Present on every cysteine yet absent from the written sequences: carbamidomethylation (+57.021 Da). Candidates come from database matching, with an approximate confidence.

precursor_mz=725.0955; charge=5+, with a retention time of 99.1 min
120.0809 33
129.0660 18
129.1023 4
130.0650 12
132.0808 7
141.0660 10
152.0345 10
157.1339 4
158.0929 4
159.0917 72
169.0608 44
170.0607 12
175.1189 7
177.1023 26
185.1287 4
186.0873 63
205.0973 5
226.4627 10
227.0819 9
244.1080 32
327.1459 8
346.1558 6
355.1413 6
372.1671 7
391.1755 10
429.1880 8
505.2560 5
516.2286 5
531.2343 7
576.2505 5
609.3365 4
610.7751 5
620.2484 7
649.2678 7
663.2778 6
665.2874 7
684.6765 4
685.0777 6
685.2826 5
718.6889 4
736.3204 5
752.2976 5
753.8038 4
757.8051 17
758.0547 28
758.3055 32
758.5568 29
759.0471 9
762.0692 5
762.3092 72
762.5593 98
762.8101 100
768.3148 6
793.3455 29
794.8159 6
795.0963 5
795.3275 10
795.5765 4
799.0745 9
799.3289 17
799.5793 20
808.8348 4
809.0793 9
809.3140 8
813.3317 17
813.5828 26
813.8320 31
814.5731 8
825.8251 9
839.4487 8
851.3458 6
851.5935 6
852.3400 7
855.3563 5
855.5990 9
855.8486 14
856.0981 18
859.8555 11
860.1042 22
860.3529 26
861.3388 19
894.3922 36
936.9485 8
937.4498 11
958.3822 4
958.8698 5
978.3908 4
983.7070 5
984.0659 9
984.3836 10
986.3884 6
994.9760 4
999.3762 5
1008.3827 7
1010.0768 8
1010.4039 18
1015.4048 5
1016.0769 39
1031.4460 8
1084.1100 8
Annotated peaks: {"159.0917": "immonium W", "186.0873": "b2", "169.0608": "b2-NH3", "1016.0769": "y26^3", "894.3922": "y8", "120.0809": "immonium F", "758.3055": "int PSCRPC", "793.3455": "y7", "861.3388": "y15^2", "391.1755": "int WGF", "825.8251": "y14^2", "1031.4460": "y9", "1084.1100": "y28^3", "429.1880": "b4", "665.2874": "y5", "620.2484": "y16^3", "175.1189": "y1", "852.3400": "y15-H2O^2", "372.1671": "b3", "986.3884": "b26^3", "355.1413": "b3-NH3", "768.3148": "y13^2", "736.3204": "y6", "983.7070": "y25^3", "505.2560": "y4", "1015.4048": "y18^2", "516.2286": "y9^2", "576.2505": "b5", "958.3822": "y17^2", "158.0929": "a2"}
Rank 1: GQWGFPSCRPCVCNGHADECNTHTGACLGCR (99%)
Theoretical neutral mass: 3620.4431 Da
Bond coverage: 18 of 30
Taxon: Homo sapiens
Observed mass: 3620.441 Da
Stretches of unproven order: G1-Q2, S7-C13, E19-T22, L28-C30

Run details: The analysed material came from Homo sapiens. Sample conditions: material: decellularized placental extracellular matrix. The sample was digested using trypsin. Mass spectrometer: Orbitrap Exploris 480.